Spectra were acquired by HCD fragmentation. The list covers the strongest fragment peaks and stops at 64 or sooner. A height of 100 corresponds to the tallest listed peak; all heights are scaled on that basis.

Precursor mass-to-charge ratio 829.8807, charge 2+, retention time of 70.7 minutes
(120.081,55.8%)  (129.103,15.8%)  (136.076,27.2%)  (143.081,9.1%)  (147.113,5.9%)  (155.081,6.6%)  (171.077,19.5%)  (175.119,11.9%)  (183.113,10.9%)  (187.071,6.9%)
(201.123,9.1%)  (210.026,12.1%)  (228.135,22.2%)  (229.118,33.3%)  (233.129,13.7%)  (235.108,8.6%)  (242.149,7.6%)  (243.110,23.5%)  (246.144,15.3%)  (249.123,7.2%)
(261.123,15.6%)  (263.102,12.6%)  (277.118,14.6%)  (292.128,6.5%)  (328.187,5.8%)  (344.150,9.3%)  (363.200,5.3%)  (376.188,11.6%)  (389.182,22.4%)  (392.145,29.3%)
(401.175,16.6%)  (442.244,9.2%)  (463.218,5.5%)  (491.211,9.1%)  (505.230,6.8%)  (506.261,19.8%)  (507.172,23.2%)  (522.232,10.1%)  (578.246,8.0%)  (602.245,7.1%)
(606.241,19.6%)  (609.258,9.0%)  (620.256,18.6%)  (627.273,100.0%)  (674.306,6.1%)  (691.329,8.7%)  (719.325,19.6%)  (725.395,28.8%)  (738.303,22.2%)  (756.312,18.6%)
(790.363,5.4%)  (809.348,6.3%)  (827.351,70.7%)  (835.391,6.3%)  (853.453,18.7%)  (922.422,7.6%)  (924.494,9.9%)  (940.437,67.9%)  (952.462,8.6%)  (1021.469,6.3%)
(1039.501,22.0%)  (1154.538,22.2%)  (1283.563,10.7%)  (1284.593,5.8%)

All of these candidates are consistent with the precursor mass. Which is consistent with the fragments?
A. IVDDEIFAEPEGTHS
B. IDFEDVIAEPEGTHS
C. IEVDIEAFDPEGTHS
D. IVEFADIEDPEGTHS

It's B: IDFEDVIAEPEGTHS.

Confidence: 0.99
Fragment ions: 120.081 F immonium; 187.071 internal EG; 201.123 a2; 229.118 b2; 235.108 internal DF-28; 243.110 y2; 249.123 internal FE-28; 263.102 internal DF; 277.118 internal FE; 328.187 internal DVI; 344.150 y3; 376.188 b3; 392.145 internal DFE; 401.175 y4; 491.211 internal FEDV; 505.230 b4; 507.172 internal DFED; 522.232 internal PEGTH; 602.245 b5-18; 609.258 y6-18; 620.256 b5; 627.273 y6; 691.329 a6; 719.325 b6; 738.303 y7-18; 756.312 y7; 809.348 y8-18; 827.351 y8; 922.422 y9-18; 940.437 y9; 1039.501 y10; 1154.538 y11; 1283.563 y12